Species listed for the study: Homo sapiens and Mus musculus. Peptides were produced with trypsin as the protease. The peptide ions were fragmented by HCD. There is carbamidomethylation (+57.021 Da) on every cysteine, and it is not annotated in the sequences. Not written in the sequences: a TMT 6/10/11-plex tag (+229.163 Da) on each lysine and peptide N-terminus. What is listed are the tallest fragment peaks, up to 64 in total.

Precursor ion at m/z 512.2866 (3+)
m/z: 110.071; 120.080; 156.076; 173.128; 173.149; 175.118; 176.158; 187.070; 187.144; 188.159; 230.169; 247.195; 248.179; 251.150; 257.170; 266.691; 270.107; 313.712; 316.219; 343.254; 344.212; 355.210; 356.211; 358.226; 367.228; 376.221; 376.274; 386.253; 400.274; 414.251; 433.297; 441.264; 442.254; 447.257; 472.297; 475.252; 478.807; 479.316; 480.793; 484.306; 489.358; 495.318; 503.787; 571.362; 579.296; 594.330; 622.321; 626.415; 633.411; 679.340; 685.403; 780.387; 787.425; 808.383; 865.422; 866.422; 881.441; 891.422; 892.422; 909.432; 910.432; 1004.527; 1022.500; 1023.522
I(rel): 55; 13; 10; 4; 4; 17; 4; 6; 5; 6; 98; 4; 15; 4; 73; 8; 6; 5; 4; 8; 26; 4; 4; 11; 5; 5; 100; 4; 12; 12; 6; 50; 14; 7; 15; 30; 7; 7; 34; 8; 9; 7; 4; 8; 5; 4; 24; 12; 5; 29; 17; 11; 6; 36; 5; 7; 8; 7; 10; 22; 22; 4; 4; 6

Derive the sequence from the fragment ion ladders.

The precursor sits at m/z 512.2866 with charge 3+, so the neutral mass is 1533.838 Da.

Beginning at a proton (1.007), read the b ions from the N-terminus:
b1 344.212: +343.205 = N with the terminal +229.16
b2 475.252: +131.040 = M
b3 622.321: +147.069 = F
b4 679.340: +57.019 = G
b5 808.383: +129.043 = E
b6 909.432: +101.049 = T
From: last b ion; to: whole peptide (MH+ - H2O); difference: 607.40 = an open gap

These steps get as far as NMFGET(607.40 Da), leaving the gaps open.

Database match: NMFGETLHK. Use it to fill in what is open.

LHK(tmt) weighs 607.401, for the gap of 607.40.
Whole peptide: calculated 1533.838 Da, measured 1533.838.

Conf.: very high
Ion assignments:
  110.071 immonium H
  120.080 immonium F
  187.070 int. GE
  230.169 whole tag
  251.150 int. LH
  257.170 y2^2+
  313.712 y3^2+
  316.219 a1
  344.212 b1
  376.274 y1
  447.257 a2
  475.252 b2
  594.330 a3
  622.321 b3
  626.415 y3
  679.340 b4
  780.387 a5
  808.383 b5
  881.441 a6
  891.422 b6-H2O
  909.432 b6
  910.432 b6 iso1